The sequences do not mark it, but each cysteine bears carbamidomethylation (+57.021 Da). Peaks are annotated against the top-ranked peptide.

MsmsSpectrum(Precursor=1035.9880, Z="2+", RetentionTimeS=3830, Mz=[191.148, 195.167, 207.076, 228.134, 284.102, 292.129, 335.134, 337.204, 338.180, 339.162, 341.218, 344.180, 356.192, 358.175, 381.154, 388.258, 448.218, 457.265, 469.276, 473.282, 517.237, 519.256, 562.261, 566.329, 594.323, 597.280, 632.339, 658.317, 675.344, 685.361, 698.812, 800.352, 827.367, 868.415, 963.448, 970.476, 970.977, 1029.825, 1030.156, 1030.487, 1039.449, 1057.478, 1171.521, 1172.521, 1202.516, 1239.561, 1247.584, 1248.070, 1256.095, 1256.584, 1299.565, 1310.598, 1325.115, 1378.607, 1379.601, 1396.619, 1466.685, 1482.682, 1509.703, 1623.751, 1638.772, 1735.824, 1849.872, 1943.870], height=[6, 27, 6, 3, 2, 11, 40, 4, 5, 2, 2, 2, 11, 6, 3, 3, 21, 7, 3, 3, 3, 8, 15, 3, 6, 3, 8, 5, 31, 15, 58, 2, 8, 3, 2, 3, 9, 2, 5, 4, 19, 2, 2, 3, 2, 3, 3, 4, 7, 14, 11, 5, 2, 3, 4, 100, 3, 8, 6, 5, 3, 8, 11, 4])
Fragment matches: b1 207.076 | LN internal 228.134 | b2 335.134 | y2 338.180 | LNL internal 341.218 | QLN internal 356.192 | PPY internal 358.175 | b3 448.218 | QLNL internal 469.276 | b4 562.261 | y4 597.280 | b5-17 658.317 | b5 675.344 | y11(2+) 698.812 | y6 827.367 | y8 1039.449 | y9 1202.516 | y10 1299.565 | y11-18 1378.607 | y11-17 1379.601 | y11 1396.619 | y12 1509.703 | y13 1623.751
Candidates, best first:
- [Carbamyl]-YQLNLPPYPDTECVYR	0.99
Modified residues: carbamylation on the N-terminus; Chemical formula: C93H135N23O29S; Theoretical neutral mass: 2069.9517 Da; Mass error: +4.7 ppm; Intensity explained: 62%; Bond coverage: 11 of 15; Organism: Homo sapiens

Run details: In terms of species, the sample is from Homo sapiens. Sample conditions: strain: BT-474; material: cultured breast cancer cells; extract: full proteome, hydrophilic strong anion exchange fractionation; fraction: 20. Enzyme: trypsin. Fragmentation = HCD.